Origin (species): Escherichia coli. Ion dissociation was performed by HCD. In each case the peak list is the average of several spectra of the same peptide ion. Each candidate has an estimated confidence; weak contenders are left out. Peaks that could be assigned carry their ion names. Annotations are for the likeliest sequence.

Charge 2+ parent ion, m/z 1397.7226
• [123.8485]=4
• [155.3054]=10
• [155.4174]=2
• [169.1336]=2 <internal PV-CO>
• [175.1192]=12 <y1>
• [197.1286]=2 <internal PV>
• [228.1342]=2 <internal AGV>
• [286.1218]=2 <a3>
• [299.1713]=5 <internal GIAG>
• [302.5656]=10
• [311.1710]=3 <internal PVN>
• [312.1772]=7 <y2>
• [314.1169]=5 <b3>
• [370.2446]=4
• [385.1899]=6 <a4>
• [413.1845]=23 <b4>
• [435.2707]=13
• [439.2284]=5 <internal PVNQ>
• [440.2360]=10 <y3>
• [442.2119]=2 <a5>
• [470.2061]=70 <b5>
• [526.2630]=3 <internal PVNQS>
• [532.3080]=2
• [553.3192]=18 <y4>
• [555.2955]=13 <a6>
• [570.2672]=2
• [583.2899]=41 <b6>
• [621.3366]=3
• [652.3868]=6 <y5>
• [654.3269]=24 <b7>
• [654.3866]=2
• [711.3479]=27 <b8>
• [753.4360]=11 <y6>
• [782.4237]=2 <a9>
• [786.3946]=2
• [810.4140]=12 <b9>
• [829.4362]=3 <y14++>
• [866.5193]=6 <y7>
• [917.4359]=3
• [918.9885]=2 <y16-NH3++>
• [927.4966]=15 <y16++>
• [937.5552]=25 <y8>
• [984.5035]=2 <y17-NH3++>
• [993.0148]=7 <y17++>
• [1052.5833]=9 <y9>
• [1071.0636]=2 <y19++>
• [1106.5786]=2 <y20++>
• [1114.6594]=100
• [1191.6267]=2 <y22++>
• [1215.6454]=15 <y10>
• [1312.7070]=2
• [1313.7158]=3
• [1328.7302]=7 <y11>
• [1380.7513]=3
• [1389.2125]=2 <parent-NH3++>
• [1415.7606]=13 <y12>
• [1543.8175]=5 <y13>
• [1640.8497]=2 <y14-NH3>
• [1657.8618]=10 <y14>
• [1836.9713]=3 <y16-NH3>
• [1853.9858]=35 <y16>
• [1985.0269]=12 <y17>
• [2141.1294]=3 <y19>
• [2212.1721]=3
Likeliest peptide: C(+39.99)GIVGIAGVMPVNQSIYDALTVLQHR (99%)
Matched intensity: 75% | Bonds covered: 22 of 25 | Protein: Amidophosphoribosyltransferase (purF, P0AG16) | Location: 2-27 | Organism: Escherichia coli | Residues the ladder does not order: C1-I3, P11-V12